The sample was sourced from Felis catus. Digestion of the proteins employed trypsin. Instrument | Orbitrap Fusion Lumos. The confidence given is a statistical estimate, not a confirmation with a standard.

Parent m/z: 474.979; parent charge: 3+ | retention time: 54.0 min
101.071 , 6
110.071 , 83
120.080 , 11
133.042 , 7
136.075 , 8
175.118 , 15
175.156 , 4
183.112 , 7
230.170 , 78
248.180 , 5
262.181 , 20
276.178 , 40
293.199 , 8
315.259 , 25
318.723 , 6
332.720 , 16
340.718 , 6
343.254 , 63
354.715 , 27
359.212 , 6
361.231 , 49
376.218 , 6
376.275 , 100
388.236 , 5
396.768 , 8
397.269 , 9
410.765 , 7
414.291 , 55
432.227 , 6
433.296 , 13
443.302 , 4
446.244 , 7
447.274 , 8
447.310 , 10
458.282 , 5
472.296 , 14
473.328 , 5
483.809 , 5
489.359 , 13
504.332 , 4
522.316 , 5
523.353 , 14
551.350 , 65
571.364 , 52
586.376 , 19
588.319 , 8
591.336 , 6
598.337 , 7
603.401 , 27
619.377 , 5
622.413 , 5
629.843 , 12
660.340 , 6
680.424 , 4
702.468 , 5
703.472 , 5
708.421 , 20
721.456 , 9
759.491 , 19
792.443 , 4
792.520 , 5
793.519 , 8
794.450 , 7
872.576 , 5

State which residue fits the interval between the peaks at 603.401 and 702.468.
Gap 99.067: valine (V), residue mass 99.068.

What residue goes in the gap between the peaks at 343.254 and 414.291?
The peaks are 71.037 apart, matching alanine (A) with residue mass 71.037.

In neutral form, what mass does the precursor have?
1421.915 Da, the result of (m/z minus 1.00728) times 3.

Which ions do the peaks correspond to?
  376.275 y1
  603.401 y3
  702.468 y4
  759.491 y5
  872.576 y6
  343.254 b1
  414.291 b2
  551.350 b3
  276.178 b3 2+
  332.720 b4 2+
  721.456 b5
  361.231 b5 2+
  410.765 b6 2+
  586.376 y3-NH3
  315.259 a1
  523.353 a3
  101.071 Q immonium
  110.071 H immonium
  230.170 intact tag

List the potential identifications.
(tmt)-LAHLGVQVK(tmt)
Est. probability: 0.99

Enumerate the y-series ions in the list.
y1, y3, y4, y5 and y6.

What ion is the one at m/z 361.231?
m/z 361.231 is labelled b5 2+, which refers to the first 5 residues (LAHLG), charge 2+.